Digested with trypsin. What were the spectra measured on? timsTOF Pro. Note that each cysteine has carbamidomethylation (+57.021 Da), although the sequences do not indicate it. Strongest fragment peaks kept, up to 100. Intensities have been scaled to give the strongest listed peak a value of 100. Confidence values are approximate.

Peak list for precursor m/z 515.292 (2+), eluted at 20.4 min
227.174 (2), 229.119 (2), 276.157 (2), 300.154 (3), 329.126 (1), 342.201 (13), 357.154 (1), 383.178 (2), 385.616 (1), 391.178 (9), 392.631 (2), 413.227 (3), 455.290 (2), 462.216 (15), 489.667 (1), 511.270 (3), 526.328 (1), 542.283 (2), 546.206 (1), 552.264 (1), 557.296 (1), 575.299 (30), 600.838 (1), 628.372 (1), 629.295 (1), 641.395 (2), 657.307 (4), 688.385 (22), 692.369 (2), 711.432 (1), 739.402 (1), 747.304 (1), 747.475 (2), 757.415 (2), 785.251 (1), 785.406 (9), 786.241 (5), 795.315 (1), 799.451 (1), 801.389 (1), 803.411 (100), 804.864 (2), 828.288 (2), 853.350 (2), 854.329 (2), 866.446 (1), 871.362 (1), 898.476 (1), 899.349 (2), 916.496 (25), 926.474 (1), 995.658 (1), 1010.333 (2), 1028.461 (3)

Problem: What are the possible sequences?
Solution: LIDLIDAEK
How sure: 0.99
Other possibilities: none

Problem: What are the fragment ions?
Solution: y(2) (276.157) | y(4) (462.216) | y(5) (575.299) | y(6) (688.385) | y(7) (803.411) | y(8) (916.496) | b(2) (227.174) | b(3) (342.201) | b(4) (455.290) | y(5)-H2O (557.296) | y(7)-H2O (785.406) | y(8)-H2O (898.476) | ID internal (229.119) | IDA internal (300.154)

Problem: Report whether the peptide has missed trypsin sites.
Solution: No.

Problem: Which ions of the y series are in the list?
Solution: y2, y4, y5, y6, y7 and y8.

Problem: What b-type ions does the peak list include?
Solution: b2, b3 and b4.

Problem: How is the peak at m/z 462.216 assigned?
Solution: The peak at m/z 462.216 is y(4): the last 4 residues (DAEK), charge 1+.